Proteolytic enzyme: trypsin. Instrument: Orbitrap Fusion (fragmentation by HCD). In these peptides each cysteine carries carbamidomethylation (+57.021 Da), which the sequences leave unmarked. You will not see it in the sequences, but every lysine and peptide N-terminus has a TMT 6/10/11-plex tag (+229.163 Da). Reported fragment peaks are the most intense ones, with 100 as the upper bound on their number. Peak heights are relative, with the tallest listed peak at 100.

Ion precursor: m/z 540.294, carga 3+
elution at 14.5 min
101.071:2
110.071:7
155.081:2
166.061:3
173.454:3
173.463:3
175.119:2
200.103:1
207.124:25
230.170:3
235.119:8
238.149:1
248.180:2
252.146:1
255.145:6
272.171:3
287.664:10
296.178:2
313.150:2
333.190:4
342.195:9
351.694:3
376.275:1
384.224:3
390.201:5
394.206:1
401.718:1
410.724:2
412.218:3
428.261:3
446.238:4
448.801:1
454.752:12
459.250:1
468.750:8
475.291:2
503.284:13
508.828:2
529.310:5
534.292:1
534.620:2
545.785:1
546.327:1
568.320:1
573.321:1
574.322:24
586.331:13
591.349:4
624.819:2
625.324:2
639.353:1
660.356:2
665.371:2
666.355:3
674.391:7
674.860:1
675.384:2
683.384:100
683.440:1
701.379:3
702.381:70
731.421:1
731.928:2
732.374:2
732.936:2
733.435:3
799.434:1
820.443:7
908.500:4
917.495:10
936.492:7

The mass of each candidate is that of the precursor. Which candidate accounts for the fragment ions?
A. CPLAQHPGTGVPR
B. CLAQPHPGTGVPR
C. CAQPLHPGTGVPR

Answer: B

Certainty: 99%
Matched peaks: {"175.119": "y1", "272.171": "y2", "428.261": "y4", "529.310": "y5", "586.331": "y6", "683.384": "y7", "342.195": "y7++", "820.443": "y8", "410.724": "y8++", "917.495": "y9", "459.250": "y9++", "390.201": "b1", "503.284": "b2", "574.322": "b3", "702.381": "b4", "799.434": "b5", "936.492": "b6", "468.750": "b6++", "545.785": "b8++", "624.819": "b10++", "255.145": "y2-NH3", "568.320": "y6-H2O", "665.371": "y7-H2O", "666.355": "y7-NH3", "333.190": "y7-H2O++", "401.718": "y8-H2O++", "475.291": "a2", "546.327": "a3", "908.500": "a6", "534.292": "precursor-H2O+++", "534.620": "precursor-NH3+++", "155.081": "internal PG", "200.103": "internal AQ", "207.124": "internal PH-CO", "235.119": "internal PH", "313.150": "internal PGTG", "412.218": "internal PGTGV", "101.071": "immonium Q", "110.071": "immonium H", "230.170": "tag ion", "625.324": "b10++ isotope"}